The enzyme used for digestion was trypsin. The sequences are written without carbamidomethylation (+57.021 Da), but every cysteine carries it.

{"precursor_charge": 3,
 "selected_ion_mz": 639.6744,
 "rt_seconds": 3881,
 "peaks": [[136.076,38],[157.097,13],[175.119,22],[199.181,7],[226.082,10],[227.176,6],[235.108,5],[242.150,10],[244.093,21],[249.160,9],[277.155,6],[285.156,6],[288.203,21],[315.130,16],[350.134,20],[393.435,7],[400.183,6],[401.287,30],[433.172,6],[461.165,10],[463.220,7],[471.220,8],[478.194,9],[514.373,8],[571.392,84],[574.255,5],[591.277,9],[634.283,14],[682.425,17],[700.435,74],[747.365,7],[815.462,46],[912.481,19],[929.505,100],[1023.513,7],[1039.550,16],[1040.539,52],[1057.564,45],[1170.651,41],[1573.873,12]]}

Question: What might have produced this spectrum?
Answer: GVQDAYILQNDEGLILR
Conf.: 0.99

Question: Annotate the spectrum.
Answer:
ion	m/z
Y immonium	136.076
b2	157.097
y1	175.119
internal IL-CO	199.181
internal IL	227.176
internal AY	235.108
internal LQ	242.150
internal QD	244.093
internal YI-CO	249.160
internal YI	277.155
b3	285.156
y2	288.203
internal QDA	315.130
internal DAY	350.134
b4	400.183
y3	401.287
internal DAYI	463.220
b5	471.220
internal QDAY	478.194
y4	514.373
y5	571.392
b6	634.283
y6-H2O	682.425
y6	700.435
b7	747.365
y7	815.462
y8-NH3	912.481
y8	929.505
y9-H2O	1039.550
y9-NH3	1040.539
y9	1057.564
y10	1170.651

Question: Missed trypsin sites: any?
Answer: It has none.

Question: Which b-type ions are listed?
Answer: b2, b3, b4, b5, b6 and b7.

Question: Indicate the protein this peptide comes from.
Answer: Major vault protein (A0A5K4F4G0), residues 320 to 336; number of other genes with the same peptide: 1.